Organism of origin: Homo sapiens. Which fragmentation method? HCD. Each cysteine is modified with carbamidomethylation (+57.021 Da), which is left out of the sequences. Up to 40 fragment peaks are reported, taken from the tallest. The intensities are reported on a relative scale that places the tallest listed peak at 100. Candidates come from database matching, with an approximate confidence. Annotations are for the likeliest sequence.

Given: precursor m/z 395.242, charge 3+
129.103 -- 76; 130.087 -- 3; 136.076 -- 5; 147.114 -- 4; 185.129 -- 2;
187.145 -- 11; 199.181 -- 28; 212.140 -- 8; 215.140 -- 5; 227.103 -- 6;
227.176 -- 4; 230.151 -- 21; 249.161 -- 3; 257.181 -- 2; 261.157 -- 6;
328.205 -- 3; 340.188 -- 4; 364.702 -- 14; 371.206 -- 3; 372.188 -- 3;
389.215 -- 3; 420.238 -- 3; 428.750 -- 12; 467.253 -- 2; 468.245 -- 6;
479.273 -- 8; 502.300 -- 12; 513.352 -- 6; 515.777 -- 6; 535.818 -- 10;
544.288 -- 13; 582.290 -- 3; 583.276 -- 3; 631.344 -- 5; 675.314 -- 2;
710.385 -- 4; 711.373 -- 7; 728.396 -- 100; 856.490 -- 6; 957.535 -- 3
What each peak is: 147.11 (y1 +K) | 261.16 (y2 +N) | 389.22 (y3 +Q) | 502.30 (y4 +L) | 631.34 (y5 +E) | 728.40 (y6 +P) | 364.70 (y6^2) | 856.49 (y7 +K) | 428.75 (y7^2) | 957.54 (y8 +T) | 479.27 (y8^2) | 535.82 (y9^2 +I) | 227.18 (b2 +II) | 129.10 (y1-18) | 130.09 (y1-17) | 371.21 (y3-18) | 372.19 (y3-17) | 710.39 (y6-18) | 711.37 (y6-17) | 420.24 (y7-17^2) | 199.18 (a2) | 187.15 (IT-28 internal) | 212.14 (TK-18 internal) | 215.14 (IT internal) | 227.10 (PE internal) | 230.15 (TK internal) | 340.19 (PEL internal) | 468.25 (PELQ internal) | 582.29 (PELQN internal)
First choice: IITKPELQNK
Confidence in the match: near certain, 99%
Calculated mass: 1182.6972 Da
Intensity explained: 89%
Backbone bonds with an ion: 9 of 9
Protein: GATOR1 complex protein NPRL2 (NPRL2, Q8WTW4)
Residues: 44-53
Taxon: Homo sapiens
Residues the ladder does not order: none